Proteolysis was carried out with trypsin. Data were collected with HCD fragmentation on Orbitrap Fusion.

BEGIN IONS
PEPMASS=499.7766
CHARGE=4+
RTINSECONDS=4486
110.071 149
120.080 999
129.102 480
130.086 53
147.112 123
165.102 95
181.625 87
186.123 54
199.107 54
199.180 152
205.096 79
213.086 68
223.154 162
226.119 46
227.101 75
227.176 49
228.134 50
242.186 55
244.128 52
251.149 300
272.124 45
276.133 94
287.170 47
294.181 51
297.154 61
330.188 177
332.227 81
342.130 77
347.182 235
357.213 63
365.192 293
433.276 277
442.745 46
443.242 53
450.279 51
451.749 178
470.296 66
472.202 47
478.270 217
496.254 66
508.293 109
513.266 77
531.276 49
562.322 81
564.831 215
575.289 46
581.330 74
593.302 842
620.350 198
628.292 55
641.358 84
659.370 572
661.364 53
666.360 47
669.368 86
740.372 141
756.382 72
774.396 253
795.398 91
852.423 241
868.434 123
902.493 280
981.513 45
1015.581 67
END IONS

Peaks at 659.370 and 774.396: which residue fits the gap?
Observed 115.026, residue mass 115.027, matched to aspartate (D).

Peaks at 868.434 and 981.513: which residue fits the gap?
They sit 113.079 apart, and that matches leucine or isoleucine (L/I) (residue mass 113.084).

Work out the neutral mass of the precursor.
Taking the proton mass 1.00728 off the m/z and then multiplying by 4 gives 1995.077 Da.

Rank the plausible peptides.
#1 HLNLDFQLIKDPETGKK (0.99)

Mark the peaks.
{"immonium H": 110.071, "immonium F": 120.080, "y1-H2O": 129.102, "y1-NH3": 130.086, "y1": 147.112, "GK internal": 186.123, "PE-CO internal": 199.107, "LI-CO internal": 199.180, "DP internal": 213.086, "a2": 223.154, "PE internal": 227.101, "LI internal": 227.176, "LN internal": 228.134, "IK internal": 242.186, "KD internal": 244.128, "b2": 251.149, "FQ internal": 276.133, "TGK internal": 287.170, "b5++": 297.154, "y6++": 330.188, "y3": 332.227, "DPE internal": 342.130, "b3-H2O": 347.182, "IKD internal": 357.213, "b3": 365.192, "y4": 433.276, "y8-H2O++": 442.745, "y8-NH3++": 443.242, "a4": 450.279, "y8++": 451.749, "LIKD internal": 470.296, "b4": 478.270, "y9++": 508.293, "PETGK internal": 513.266, "y5": 562.322, "y10++": 564.831, "b5-H2O": 575.289, "b5": 593.302, "y16+++": 620.350, "y6-H2O": 641.358, "y6": 659.370, "b11++": 669.368, "b6": 740.372, "y7-H2O": 756.382, "y7": 774.396, "b7": 868.434, "y8": 902.493, "b8": 981.513, "y9": 1015.581}

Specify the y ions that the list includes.
y1, y3, y4, y5, y6, y7, y8, y9, y10 and y16.

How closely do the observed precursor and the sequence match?
The deviation from the calculated m/z of 499.7770 is -0.8 ppm.

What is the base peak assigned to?
It is immonium F at m/z 120.080: the immonium ion of phenylalanine.

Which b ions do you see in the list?
b2, b3, b4, b5, b6, b7, b8 and b11.